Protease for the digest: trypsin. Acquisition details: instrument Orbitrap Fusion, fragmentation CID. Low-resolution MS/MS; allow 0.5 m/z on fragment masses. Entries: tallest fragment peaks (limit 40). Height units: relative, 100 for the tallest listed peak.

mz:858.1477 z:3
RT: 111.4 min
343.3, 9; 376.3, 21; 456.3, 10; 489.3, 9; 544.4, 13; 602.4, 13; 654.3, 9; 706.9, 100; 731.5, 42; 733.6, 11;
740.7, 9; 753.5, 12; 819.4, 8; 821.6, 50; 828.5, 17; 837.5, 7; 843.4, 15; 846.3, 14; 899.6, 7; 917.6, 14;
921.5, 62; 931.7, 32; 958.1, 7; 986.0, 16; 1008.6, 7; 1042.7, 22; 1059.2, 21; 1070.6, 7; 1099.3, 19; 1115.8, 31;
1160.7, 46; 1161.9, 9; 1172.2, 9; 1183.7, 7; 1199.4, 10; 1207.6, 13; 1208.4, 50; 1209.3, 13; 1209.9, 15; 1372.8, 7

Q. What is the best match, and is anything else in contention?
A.
  (+229.16)-LLTTTGDRLPDNEADELIK(+229.16) (confident)

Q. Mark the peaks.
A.
b11²⁺ 706.9
b15²⁺ 921.5
y12²⁺ 821.6
y8 1160.7
y4 731.5
b7 931.7
y18²⁺ 1115.8
b17²⁺ 1042.7
y17²⁺ 1059.2
y1 376.3
b18²⁺ 1099.3
b13²⁺ or y5-H2O 828.5
b16²⁺ 986.0
y5 846.3
y6 917.6
b8²⁺ 544.4
y3 602.4
b2 456.3
y8 isotope 1161.9
y2 489.3
b1 343.3
b13-H2O²⁺ 819.4
y10 1372.8
b9-NH3 1183.7
b8-NH3 1070.6
y16²⁺ 1008.6
y15²⁺ 958.1
y6-H2O 899.6

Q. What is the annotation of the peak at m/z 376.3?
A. m/z 376.3 is y1: the last residue (K), charge 1+.

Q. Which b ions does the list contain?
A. b1, b2, b7, b8, b11, b15, b16, b17 and b18.

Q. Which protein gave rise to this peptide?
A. Calmodulin A (PAPYR_734, A0ABQ8UX78), residues 149 to 167.

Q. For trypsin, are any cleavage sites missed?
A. 1 skipped, after R8.